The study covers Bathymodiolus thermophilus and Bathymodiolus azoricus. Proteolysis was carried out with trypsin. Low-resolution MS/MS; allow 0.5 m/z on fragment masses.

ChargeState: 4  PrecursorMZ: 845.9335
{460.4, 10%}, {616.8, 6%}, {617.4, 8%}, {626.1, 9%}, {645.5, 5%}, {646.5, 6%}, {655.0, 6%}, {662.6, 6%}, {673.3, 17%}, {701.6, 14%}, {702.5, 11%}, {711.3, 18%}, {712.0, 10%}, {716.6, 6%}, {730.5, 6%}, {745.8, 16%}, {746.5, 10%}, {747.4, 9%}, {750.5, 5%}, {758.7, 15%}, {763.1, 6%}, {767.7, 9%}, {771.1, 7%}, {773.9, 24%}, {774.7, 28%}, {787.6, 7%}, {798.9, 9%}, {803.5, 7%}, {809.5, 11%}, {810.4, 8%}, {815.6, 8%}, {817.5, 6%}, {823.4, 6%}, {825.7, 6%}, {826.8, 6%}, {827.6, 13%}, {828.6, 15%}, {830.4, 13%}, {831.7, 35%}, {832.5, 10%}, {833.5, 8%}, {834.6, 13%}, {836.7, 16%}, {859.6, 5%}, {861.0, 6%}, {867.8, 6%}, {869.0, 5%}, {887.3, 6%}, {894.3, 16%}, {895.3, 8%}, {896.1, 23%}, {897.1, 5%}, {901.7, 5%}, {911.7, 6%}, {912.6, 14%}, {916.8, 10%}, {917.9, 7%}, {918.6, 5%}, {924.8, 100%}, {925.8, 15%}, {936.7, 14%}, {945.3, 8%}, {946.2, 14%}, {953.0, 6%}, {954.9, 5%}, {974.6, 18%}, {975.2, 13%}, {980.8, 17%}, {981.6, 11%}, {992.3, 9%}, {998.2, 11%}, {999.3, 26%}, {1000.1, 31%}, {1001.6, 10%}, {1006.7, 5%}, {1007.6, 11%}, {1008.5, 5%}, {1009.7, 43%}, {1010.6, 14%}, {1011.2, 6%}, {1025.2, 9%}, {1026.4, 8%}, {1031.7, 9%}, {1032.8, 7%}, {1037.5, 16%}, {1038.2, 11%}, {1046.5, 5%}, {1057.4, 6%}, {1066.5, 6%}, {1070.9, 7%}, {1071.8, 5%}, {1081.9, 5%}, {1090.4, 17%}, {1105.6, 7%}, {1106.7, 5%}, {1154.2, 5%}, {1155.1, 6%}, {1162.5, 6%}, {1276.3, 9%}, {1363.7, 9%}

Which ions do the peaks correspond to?
y4 460.4, b11(2+) 626.1, y6 701.6, y20(3+) or b13(2+) 711.3, b14(2+) 767.7, y14(2+) 773.9, y7 830.4, y15(2+) 831.7, y16(2+) 896.1, y17(2+) 924.8, y19(2+) 1009.7, y9 1026.4, b24(2+) 1276.3, b12 1363.7

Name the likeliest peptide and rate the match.
1. IGTIYVYTHDSIGLGEDGPTHQPVEQLATIR [0.99]

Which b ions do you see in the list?
b11, b12, b14 and b24.

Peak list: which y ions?
y4, y6, y7, y9, y14, y15, y16, y17 and y19.